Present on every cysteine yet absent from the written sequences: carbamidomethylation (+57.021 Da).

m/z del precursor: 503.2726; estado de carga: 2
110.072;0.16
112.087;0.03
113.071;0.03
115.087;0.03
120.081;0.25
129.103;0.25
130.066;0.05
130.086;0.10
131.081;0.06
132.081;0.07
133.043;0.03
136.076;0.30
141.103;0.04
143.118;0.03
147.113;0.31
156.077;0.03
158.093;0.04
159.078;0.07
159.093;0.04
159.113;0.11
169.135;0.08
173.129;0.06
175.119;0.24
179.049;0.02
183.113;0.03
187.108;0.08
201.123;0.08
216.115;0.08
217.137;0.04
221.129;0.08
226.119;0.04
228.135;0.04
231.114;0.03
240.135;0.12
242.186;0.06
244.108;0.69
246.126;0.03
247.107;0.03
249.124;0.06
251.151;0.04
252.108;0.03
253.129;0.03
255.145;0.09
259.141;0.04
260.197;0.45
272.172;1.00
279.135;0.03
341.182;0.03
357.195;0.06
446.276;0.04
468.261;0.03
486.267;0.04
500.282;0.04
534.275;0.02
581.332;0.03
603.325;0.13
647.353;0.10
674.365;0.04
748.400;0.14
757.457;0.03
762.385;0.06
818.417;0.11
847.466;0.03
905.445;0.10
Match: ASVTFLDPR
ID confidence: near certain
PTMs: none; Formula: C45H72N12O14; Precursor mass error: +1.5 ppm; Share of listed intensity explained: 33%; From protein: Cartilage intermediate layer protein 1 (CILP, O75339); Location: 622-630
Peak labels: y2 at 272.17, immonium F at 120.08, y1 at 175.12, y6 at 748.40, b3-H2O at 240.14, y5 at 647.35, y2-NH3 at 255.15, b2 at 159.08, a2 at 131.08, y1-NH3 at 158.09, y4 at 500.28, y7 at 847.47, immonium R-NH3 at 112.09, b4-H2O at 341.18

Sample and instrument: The analysed material came from Homo sapiens. Recorded for this sample: strain: primary bone marrow mesenchymal stem cells; material: extracellular vesicles from conditioned medium; treatment: 3D dynamic aggregate culture; medium: alpha-MEM with 10% EV-depleted fetal bovine serum; extract: PEG precipitation, S-trap digest, high pH reversed-phase fractionation. Protein cleavage by trypsin. Measurements were performed with Q Exactive HF as the instrument.